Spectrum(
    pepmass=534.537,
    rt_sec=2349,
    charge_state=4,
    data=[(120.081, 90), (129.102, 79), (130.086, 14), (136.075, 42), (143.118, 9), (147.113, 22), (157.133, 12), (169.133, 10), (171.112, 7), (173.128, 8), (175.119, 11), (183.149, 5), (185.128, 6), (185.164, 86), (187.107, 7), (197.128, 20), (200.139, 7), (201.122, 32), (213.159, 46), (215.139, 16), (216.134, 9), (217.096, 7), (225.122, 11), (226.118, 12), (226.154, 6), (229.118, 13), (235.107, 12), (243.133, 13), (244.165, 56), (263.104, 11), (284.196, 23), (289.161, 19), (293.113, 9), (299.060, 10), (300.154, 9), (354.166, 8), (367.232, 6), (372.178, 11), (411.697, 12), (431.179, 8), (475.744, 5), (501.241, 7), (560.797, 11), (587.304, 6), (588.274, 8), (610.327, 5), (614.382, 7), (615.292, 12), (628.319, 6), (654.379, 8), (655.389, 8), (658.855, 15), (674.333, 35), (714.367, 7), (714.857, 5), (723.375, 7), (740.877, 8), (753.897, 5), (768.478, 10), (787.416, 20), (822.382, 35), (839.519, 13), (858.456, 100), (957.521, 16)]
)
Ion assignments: [(175.119, "y1"), (289.161, "y2"), (501.241, "y4"), (588.274, "y5"), (822.382, "y7"), (411.697, "y7 2+"), (475.744, "y8 2+"), (560.797, "y10 2+"), (610.327, "y11 2+"), (658.855, "y12 2+"), (723.375, "y13 2+"), (263.104, "b2"), (354.166, "y6-H2O 2+"), (714.367, "y13-H2O 2+"), (714.857, "y13-NH3 2+"), (235.107, "a2"), (367.232, "int. PVVA"), (120.081, "immonium F")]
Peptide: FDVSKLEPVVAKPHSPDNR (prob. 99%)
Theoretical neutral mass: 2134.1171 Da | Explained intensity: 24% | Precursor neutral mass: 2134.119 Da | Order not shown by the fragments: F1-D2, V3-L6, V10-A11, P13-H14, P16-D17

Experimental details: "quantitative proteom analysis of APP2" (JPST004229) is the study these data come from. Biological source: Arabidopsis thaliana. Digested with trypsin. Acquired on Orbitrap Exploris 480 with HCD.